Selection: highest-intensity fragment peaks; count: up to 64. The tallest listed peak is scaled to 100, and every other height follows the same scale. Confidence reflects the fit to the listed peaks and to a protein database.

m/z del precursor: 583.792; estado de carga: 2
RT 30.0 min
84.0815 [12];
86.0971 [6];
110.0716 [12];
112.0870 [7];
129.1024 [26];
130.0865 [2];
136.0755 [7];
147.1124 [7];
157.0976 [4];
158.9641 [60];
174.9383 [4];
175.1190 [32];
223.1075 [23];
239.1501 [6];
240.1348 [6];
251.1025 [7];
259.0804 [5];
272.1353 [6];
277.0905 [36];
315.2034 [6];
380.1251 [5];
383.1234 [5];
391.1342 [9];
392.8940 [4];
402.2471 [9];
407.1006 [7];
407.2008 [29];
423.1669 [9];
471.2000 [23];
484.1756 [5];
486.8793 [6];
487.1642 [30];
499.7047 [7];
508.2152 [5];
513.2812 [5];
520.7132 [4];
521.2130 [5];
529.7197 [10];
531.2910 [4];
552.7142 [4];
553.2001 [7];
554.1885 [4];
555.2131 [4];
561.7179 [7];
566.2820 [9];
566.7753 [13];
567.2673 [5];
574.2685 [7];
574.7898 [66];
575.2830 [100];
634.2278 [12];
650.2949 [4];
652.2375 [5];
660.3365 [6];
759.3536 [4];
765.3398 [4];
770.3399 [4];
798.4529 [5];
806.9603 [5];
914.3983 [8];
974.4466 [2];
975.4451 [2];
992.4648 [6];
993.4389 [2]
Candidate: QKVEEELNR, carrying a sodium ion in place of a proton (+21.982 Da) at an undetermined site (55%)
Fragment assignments: 84.08 = imm(K-NH3); 86.10 = imm(L/I); 112.09 = imm(R-NH3); 175.12 = y1; 239.15 = b2-H2O; 240.13 = b2-NH3; 272.14 = y2-NH3; 402.25 = y3; 513.28 = y4-H2O; 531.29 = y4; 574.79 = p-H2O 2+; 575.28 = p-NH3 2+; 660.34 = y5; 765.34 = b6; 974.45 = b8-H2O; 975.45 = b8-NH3; 992.46 = b8

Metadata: Proteolytic enzyme: trypsin. Spectra were recorded on Q Exactive using HCD fragmentation.